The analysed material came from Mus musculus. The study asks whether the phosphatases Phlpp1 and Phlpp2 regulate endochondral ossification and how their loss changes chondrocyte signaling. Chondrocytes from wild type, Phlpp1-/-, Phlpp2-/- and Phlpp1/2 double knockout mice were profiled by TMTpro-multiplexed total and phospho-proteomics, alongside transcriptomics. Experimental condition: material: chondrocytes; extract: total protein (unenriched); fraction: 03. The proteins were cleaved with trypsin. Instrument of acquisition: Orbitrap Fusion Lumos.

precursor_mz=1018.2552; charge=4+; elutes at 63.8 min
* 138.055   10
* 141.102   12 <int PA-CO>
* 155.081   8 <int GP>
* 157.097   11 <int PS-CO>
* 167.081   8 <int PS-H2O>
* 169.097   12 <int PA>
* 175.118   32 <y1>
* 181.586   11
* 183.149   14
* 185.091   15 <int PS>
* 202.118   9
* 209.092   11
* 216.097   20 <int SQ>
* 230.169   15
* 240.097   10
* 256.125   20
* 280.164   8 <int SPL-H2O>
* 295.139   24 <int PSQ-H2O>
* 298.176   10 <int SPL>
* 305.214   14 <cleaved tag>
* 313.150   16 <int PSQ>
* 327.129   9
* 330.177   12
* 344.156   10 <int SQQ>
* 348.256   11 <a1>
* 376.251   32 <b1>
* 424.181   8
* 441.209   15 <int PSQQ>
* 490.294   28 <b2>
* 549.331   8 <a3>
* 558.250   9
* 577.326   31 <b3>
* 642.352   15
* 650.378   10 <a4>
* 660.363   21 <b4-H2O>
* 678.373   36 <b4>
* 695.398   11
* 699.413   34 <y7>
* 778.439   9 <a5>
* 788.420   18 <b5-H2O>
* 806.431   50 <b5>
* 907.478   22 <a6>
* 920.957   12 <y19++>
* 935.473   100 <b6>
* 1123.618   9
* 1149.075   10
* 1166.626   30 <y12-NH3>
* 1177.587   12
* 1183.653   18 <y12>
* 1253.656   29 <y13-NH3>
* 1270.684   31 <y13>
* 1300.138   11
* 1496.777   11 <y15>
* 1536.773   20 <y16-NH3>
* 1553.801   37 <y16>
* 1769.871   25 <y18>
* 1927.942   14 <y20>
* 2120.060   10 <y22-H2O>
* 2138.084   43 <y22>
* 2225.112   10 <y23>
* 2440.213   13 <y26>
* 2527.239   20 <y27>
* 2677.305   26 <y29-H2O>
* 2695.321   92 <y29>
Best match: (+304.21)-ANSTQEPSQQPASSGASPLSASEGPESPGSSRPSVAGLR - 99%
Mods: a TMTpro tag on the N-terminus
Molecular formula: C161[13C]7H274N50[15N]2O65
Explained intensity: 84%
Species: Mus musculus
Precursor neutral mass: 4068.992 Da
Order not shown by the fragments: P7-Q10, P11-A12, S14-A16, P18-L19, S22-E23, P25-E26, P28-R32, P33-L38